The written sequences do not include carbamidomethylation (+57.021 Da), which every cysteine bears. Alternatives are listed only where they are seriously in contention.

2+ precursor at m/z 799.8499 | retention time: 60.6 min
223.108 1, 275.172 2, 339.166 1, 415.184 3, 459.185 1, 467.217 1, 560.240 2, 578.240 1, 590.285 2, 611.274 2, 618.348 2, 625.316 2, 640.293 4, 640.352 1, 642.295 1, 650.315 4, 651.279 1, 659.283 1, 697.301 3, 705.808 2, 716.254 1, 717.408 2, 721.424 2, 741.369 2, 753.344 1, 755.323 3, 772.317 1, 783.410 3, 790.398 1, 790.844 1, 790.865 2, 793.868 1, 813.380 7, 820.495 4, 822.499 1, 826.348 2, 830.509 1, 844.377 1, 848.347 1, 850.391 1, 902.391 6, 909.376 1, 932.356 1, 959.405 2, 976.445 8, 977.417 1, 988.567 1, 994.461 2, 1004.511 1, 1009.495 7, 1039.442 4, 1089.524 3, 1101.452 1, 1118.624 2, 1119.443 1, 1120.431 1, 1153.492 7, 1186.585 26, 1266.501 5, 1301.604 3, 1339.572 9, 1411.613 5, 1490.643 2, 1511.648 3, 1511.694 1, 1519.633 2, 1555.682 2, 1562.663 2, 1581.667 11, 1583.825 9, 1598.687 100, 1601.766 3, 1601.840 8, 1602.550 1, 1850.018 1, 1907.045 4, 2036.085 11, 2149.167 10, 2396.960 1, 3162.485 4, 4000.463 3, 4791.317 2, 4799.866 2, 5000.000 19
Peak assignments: 640.29 is y4 | 755.32 is y5 | 902.39 is y6 | 1039.44 is y7 | 1153.49 is y8 | 1339.57 is y9 | 705.81 is y10²⁺ | 1511.65 is y11 | 560.24 is b5 | 697.30 is b6 | 844.38 is b7 | 959.41 is b8 | 1119.44 is b9 | 1266.50 is b10 | 790.84 is precursor-H2O²⁺ | 1598.69 is precursor
Peptide matches:
1. STAWNHFDCFWK - very likely
Modifications: only the fixed ones; Elemental formula: C75H95N19O19S; Mass error: +5.0 ppm; Explained intensity: 40%; Bonds covered: 10 of 11; Neutral mass: 1597.685 Da; Residues the ladder does not order: W11-K12

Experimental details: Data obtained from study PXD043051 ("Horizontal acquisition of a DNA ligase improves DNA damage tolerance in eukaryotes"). Sample origin: Adineta vaga. Experimental condition: material: whole animal soluble protein extract. Protein cleavage by trypsin. The mass spectrometer was timsTOF Pro.